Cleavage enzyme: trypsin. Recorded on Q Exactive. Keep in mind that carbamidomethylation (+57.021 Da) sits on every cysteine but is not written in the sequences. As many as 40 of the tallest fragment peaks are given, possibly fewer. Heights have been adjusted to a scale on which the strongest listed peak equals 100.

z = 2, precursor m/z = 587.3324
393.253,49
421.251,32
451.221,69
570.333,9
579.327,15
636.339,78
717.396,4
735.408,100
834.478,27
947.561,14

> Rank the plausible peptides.
EPLVVGKPSTF - strong, 95%

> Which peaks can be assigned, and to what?
m/z 421.251: b4-H2O
m/z 451.221: y4
m/z 636.339: y6
m/z 717.396: y7-H2O
m/z 735.408: y7
m/z 834.478: y8
m/z 947.561: y9